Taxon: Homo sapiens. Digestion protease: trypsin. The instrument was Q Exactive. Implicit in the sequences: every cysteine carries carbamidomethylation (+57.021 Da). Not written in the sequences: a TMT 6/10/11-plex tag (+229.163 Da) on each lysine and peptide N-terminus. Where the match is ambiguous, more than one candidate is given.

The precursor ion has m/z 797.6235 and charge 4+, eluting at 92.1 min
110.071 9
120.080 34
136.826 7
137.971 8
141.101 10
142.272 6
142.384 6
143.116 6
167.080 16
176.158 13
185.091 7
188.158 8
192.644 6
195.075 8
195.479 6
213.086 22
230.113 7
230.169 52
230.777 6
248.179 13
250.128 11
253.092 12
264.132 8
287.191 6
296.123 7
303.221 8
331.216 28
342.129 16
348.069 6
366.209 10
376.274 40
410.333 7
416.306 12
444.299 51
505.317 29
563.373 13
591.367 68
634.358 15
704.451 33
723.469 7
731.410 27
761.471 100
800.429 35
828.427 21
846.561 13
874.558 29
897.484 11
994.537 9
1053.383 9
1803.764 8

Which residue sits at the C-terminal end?
Lysine (K)

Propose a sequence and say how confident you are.
TLFLGIPDENFEDHS(+79.97)APPS(+79.97)PEEK
Confidence in the match: 0.99

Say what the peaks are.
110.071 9 imm(H)
120.080 34 imm(F)
136.826 7 unassigned
137.971 8 unassigned
141.101 10 unassigned
142.272 6 unassigned
142.384 6 unassigned
143.116 6 unassigned
167.080 16 unassigned
176.158 13 unassigned
185.091 7 internal PD-CO
188.158 8 unassigned
192.644 6 unassigned
195.075 8 unassigned
195.479 6 unassigned
213.086 22 internal PD
230.113 7 unassigned
230.169 52 cleaved tag
230.777 6 unassigned
248.179 13 unassigned
250.128 11 unassigned
253.092 12 internal DH
264.132 8 unassigned
287.191 6 unassigned
296.123 7 unassigned
303.221 8 a1+
331.216 28 b1+
342.129 16 internal PDE
348.069 6 unassigned
366.209 10 y4++
376.274 40 y1+
410.333 7 unassigned
416.306 12 a2+
444.299 51 b2+
505.317 29 y2+
563.373 13 a3+
591.367 68 b3+
634.358 15 y3+
704.451 33 b4+
723.469 7 unassigned
731.410 27 y4+
761.471 100 b5+
800.429 35 y5-H3PO4+
828.427 21 unassigned
846.561 13 a6+
874.558 29 b6+
897.484 11 y6-H3PO4+
994.537 9 y7-H3PO4+
1053.383 9 unassigned
1803.764 8 unassigned

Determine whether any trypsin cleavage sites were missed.
Count: 0.

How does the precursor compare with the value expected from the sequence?
Calculation gives m/z 797.6224, hence an error of +1.4 ppm.

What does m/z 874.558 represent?
m/z 874.558: b6+, the first 6 residues (TLFLGI), charge 1+.